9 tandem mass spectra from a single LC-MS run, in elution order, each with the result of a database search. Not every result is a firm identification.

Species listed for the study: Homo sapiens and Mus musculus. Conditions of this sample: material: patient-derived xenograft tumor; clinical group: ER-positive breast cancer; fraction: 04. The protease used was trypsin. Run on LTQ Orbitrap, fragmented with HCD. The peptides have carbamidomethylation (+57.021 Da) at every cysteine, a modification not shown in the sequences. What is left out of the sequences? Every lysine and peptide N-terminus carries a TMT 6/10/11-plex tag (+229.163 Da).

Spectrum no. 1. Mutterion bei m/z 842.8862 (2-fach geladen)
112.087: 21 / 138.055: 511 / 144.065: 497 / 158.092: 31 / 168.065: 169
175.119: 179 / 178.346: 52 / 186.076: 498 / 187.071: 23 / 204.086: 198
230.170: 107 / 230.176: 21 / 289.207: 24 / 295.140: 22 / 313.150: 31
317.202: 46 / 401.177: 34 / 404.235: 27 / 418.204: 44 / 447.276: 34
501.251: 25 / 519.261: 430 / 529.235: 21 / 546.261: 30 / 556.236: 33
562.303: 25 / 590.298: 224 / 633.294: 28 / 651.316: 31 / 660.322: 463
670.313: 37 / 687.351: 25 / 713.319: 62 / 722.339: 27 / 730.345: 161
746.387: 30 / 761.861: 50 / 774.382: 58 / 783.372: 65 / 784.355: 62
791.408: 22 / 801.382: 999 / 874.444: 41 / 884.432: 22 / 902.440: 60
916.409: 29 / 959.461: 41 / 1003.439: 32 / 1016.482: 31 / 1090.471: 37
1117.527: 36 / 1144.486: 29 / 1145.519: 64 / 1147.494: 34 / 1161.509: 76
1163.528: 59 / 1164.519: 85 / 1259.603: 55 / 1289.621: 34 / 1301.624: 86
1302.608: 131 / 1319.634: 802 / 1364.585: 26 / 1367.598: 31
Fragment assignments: y8 (801.382); Y0 (1319.634); ox HexNAc fragment (138.055); ox HexNAc-H2O (186.076); ox HexNAc fragment (144.065); Y0²⁺ (660.322); b3 (519.261); b4 (590.298); ox HexNAc (204.086); y1 (175.119); ox HexNAc-2H2O (168.065); y7 (730.345); cleaved tag (230.170); y8-H2O (783.372); b10 (1145.519); y7-NH3 (713.319); y8-NH3 (784.355); b7 (902.440); b6 (774.382); Y1²⁺ (761.861); b1 (317.202); y4 (418.204); a7 (874.444); b8 (959.461); a10 (1117.527); y4-NH3 (401.177); int. PSQGGE (556.236); y10 (1003.439); b9 (1016.482); int. PSQ (313.150); y1-NH3 (158.092); y5 (546.261); a6 (746.387); y9 (916.409); y6 (633.294); b2 (404.235); b3-H2O (501.251); a4 (562.303); b5 (687.351); a1 (289.207); int. DA (187.071); b7-H2O (884.432); int. PSQ-H2O (295.140); y5-NH3 (529.235); immonium R-NH3 (112.087)
Likeliest peptide: SSDAPSQGGER and O-linked sugar of composition HexNAc1Hex1 (+365.132 Da), position not fixed by the fragments (confidence 0.90)
Precursor neutral mass: 1683.758 Da

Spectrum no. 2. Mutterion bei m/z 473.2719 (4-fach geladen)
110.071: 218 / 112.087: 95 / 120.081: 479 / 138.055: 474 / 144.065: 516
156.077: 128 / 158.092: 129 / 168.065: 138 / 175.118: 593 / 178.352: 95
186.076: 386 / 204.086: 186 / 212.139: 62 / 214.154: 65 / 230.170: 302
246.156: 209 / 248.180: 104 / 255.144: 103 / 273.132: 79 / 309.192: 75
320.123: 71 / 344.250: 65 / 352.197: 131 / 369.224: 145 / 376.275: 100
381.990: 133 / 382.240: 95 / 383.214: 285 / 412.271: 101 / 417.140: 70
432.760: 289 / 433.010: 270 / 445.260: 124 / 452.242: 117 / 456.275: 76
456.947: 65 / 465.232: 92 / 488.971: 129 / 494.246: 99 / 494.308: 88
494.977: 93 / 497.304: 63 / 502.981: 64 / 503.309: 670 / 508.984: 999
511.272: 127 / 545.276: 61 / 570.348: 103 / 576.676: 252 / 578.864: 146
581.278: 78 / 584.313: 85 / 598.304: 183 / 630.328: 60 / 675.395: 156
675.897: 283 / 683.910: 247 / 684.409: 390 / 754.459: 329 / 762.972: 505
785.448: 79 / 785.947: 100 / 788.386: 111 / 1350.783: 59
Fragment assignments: Y0³⁺ (508.984); y1 (175.118); ox HexNAc fragment (144.065); Y0²⁺ (762.972); ox HexNAc fragment (138.055); ox HexNAc-H2O (186.076); cleaved tag (230.170); Y1⁴⁺ (432.760); Y1⁴⁺ M+1 (433.010); Y1³⁺ (576.676); ox HexNAc (204.086); b6²⁺ (578.864); y3 (369.224); ox HexNAc-2H2O (168.065); Y0⁴⁺ (381.990); y3-NH3 (352.197); y1-NH3 (158.092); y2-NH3 (255.144); y5²⁺ (412.271); Y0⁴⁺ M+1 (382.240); immonium R-NH3 (112.087); b2-NH3 (497.304)
Likeliest peptide: RQSTPKPPR plus O-linked sugar of composition HexNAc1Hex1 (+365.132 Da), site not determined (confidence 0.90)
Precursor neutral mass: 1889.058 Da

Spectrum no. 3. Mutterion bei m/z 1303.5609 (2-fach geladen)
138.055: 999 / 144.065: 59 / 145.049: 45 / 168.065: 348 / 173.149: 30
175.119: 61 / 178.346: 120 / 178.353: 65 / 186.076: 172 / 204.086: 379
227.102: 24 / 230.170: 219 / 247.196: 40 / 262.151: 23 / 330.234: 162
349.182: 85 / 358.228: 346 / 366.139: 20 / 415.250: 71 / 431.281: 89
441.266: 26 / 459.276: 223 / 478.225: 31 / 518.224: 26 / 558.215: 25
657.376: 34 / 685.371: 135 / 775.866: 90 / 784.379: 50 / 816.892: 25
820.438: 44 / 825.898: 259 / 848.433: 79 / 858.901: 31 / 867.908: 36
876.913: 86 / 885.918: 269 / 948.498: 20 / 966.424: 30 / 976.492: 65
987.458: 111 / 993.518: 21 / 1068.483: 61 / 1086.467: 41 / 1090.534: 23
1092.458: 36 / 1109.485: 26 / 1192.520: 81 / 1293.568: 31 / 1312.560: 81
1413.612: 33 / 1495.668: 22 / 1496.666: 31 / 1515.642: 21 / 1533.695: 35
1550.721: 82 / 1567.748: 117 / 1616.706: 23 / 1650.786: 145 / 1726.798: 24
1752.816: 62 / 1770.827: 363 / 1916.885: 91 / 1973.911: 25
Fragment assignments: ox HexNAc fragment (138.055); ox HexNAc (204.086); Y1 (1770.827); ox HexNAc-2H2O (168.065); b1 (358.228); Y1²⁺ (885.918); b2 (459.276); cleaved tag (230.170); ox HexNAc-H2O (186.076); a1 (330.234); b4 (685.371); Y0 (1567.748); Y2²⁺ (987.458); Y1+Fuc (1916.885); a2 (431.281); y3 (349.182); y10-H2O (1192.520); b5 (848.433); b6 (976.492); y1 (175.119); Y3²⁺ (1068.483); ox HexNAc fragment (144.065); Y0²⁺ (784.379); a5 (820.438); y9-NH3 (1092.458); a4 (657.376); y4 (478.225); int. PEYQ (518.224); b2-H2O (441.266); y9 (1109.485); Y2 (1973.911); int. PE (227.102); b7 (1090.534); y2 (262.151); a6 (948.498); ox HexHexNAc (366.139)
Likeliest peptide: QTPEYQN[+1038.3751]ESSR (confidence 0.90)
Theoretical neutral mass: 2605.1228 Da; Matched intensity: 75%; Precursor neutral mass: 2605.107 Da

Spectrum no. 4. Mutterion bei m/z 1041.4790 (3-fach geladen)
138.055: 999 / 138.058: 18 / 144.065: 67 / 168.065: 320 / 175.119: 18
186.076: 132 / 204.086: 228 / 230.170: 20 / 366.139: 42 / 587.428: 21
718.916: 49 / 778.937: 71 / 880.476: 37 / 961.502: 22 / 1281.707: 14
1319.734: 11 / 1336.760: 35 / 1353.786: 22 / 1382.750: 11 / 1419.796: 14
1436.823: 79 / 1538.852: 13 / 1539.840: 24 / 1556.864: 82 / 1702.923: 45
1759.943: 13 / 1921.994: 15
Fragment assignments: ox HexNAc fragment (138.055); ox HexNAc-2H2O (168.065); ox HexNAc (204.086); ox HexNAc-H2O (186.076); Y1 (1556.864); Y1²⁺ (778.937); ox HexNAc fragment (144.065); Y1+Fuc (1702.923); ox HexHexNAc (366.139); Y2²⁺ (880.476); Y0 (1353.786); Y3²⁺ (961.502); b1 (587.428); cleaved tag (230.170); y1 (175.119); Y3 (1921.994); Y2 (1759.943)
Likeliest peptide: KFN[+1768.6395]TTER (confidence 0.90)
Theoretical neutral mass: 3121.4213 Da; Matched intensity: 89%; Precursor neutral mass: 3121.415 Da

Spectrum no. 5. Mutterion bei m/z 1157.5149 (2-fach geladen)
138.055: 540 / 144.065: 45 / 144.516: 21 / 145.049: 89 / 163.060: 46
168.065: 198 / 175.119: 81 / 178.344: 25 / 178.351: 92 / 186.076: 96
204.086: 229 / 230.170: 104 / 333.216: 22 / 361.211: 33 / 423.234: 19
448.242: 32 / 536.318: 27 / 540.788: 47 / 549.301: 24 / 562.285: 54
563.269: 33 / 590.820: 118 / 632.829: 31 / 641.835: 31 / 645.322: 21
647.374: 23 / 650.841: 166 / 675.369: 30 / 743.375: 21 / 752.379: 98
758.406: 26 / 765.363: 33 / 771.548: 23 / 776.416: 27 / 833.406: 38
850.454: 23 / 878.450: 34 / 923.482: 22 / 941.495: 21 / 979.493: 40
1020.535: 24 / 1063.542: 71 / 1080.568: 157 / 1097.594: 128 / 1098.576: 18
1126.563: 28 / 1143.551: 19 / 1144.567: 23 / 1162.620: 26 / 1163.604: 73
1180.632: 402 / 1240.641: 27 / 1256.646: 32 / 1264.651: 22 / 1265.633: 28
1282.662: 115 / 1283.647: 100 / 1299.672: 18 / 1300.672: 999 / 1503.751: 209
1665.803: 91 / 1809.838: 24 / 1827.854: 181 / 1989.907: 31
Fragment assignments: Y1 (1300.672); ox HexNAc fragment (138.055); ox HexNAc (204.086); Y2 (1503.751); ox HexNAc-2H2O (168.065); Y4 (1827.854); Y1²⁺ (650.841); Y0 (1097.594); cleaved tag (230.170); Y2²⁺ (752.379); ox HexNAc-H2O (186.076); Y3 (1665.803); y1 (175.119); b3 (562.285); ox HexNAc fragment (144.065); Y3²⁺ (833.406); b1 (361.211); b2 (448.242); Y5 (1989.907); b4 (675.369); b5 (776.416); y4 (536.318); b5-H2O (758.406); Y0²⁺ (549.301); a4 (647.374); a1 (333.216); b6 (923.482); y3 (423.234)
Likeliest peptide: MSN[+1216.4229]ITFR (confidence 0.90)
Theoretical neutral mass: 2313.0131 Da; Matched intensity: 65%; Precursor neutral mass: 2313.015 Da

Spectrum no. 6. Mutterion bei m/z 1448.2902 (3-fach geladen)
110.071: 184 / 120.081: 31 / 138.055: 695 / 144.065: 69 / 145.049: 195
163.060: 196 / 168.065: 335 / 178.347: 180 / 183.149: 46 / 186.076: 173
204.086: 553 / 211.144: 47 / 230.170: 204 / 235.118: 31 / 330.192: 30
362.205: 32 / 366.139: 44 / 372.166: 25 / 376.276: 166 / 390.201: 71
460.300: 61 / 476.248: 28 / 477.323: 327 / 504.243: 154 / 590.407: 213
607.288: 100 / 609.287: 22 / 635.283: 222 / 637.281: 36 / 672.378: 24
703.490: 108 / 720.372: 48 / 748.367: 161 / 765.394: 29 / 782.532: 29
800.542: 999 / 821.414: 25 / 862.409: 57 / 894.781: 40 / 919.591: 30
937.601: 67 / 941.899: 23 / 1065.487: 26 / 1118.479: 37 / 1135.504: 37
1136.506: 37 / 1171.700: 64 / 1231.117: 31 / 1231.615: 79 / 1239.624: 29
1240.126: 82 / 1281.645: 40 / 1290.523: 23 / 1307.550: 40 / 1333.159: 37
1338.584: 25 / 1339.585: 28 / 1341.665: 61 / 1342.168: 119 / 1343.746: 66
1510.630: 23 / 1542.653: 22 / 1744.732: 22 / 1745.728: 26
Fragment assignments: none
Likeliest peptide: unidentified
Precursor neutral mass: 4341.849 Da

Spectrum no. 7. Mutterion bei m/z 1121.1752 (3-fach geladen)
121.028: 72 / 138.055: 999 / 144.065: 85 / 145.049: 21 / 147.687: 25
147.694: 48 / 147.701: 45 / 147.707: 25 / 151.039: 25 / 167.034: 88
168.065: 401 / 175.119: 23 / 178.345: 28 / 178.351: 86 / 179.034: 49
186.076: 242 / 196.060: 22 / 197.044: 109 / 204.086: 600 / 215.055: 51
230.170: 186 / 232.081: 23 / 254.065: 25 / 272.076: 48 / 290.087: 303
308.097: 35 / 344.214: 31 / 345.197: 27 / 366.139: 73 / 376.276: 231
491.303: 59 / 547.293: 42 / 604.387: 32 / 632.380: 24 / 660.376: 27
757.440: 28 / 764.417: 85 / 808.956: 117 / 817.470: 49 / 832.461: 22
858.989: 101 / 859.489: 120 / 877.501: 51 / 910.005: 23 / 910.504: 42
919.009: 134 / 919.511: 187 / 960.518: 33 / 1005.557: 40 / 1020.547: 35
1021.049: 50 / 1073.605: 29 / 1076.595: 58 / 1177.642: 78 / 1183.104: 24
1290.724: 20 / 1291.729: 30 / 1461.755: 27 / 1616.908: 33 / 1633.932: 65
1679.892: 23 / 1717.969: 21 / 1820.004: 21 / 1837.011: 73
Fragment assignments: ox HexNAc fragment (138.055); ox HexNAc (204.086); ox HexNAc-2H2O (168.065); ox NeuGc-H2O (290.087); ox HexNAc-H2O (186.076); y1 (376.276); Y1²⁺ M+1 (919.511); cleaved tag (230.170); Y1²⁺ (919.009); y5-H2O (859.489); ox HexNAc fragment (144.065); y4 (764.417); y8 (1177.642); ox HexHexNAc (366.139); Y1 (1837.011); Y0 (1633.932); y2 (491.303); y7 (1076.595); y5 (877.501); Y2²⁺ M+1 (1021.049); Y0²⁺ (817.470); y6 (1005.557); ox NeuGc (308.097); Y2²⁺ (1020.547); y3 (604.387); b1 (344.214); y9 M+1 (1291.729); b5 (757.440); y9 (1290.724)
Likeliest peptide: N[+1726.5926]ITAQICIDK isolated at M+1 (confidence 0.90)
Theoretical neutral mass: 3359.5200 Da; Matched intensity: 75%; Precursor neutral mass: 3360.504 Da (M+1 peak)

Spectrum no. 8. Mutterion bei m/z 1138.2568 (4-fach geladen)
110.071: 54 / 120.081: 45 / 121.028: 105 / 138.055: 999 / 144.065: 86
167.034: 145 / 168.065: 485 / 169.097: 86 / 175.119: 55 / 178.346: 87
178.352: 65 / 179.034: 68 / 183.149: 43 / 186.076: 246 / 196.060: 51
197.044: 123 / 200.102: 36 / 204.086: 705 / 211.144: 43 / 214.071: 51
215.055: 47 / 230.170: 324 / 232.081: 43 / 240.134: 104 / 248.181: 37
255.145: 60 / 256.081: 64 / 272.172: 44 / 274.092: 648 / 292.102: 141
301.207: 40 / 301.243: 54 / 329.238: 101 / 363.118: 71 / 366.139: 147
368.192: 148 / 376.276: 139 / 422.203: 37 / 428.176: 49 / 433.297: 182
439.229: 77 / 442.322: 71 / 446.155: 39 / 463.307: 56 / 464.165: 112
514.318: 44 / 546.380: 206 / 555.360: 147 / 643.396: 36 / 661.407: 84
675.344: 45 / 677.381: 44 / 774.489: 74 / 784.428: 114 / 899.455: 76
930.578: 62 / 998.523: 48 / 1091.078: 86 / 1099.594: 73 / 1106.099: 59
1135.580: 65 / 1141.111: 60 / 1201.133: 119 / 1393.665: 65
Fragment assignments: ox HexNAc fragment (138.055); ox HexNAc (204.086); ox NeuAc-H2O (274.092); ox HexNAc-2H2O (168.065); cleaved tag (230.170); ox HexNAc-H2O (186.076); y3 (546.380); y2 (433.297); ox HexHexNAc (366.139); ox NeuAc (292.102); y1 (376.276); Y1²⁺ (1201.133); b1 (329.238); ox HexNAc fragment (144.065); y4 (661.407); b6-H2O (899.455); y5 (774.489); Y0²⁺ (1099.594); b2 (442.322); y7 (930.578); a1 (301.243); b4 (643.396)
Likeliest peptide: VISNNCTSYGVLDIGK, glycosylated (about 2352 Da of glycan, composition uncertain) (confidence 0.90)
Precursor neutral mass: 4548.998 Da

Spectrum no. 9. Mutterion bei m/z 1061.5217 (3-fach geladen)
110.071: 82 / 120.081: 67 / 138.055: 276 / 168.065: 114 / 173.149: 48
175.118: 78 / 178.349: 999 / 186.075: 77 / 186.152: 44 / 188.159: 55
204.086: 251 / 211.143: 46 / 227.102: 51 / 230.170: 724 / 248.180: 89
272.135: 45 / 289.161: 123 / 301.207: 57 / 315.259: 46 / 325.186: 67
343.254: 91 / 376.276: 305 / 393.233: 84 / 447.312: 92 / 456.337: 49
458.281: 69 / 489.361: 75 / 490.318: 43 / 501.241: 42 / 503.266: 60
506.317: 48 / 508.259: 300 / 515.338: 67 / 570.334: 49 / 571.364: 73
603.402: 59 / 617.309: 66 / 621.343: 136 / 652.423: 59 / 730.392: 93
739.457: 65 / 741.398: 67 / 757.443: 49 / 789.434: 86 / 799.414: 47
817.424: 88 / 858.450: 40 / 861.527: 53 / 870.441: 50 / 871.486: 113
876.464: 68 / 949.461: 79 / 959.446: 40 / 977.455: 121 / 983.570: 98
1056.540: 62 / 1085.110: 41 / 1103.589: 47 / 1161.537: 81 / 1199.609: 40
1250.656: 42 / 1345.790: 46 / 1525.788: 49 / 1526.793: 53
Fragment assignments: cleaved tag (230.170); y1 (376.276); b2 (508.259); ox HexNAc fragment (138.055); ox HexNAc (204.086); b3 (621.343); ox HexNAc-2H2O (168.065); Y0²⁺ (983.570); b5 (789.434); b1 (393.233); ox HexNAc-H2O (186.075); b6 (876.464); immonium F (120.081); y3 (603.402); b8 (1103.589); y10 (1345.790); y2 (490.318); b9 (1250.656); Y1²⁺ (1085.110); b6-H2O (858.450)
Likeliest peptide: YDLPASINFILN[+1216.4229]K (confidence 0.90)
Theoretical neutral mass: 3181.5570 Da; Matched intensity: 43%; Precursor neutral mass: 3181.543 Da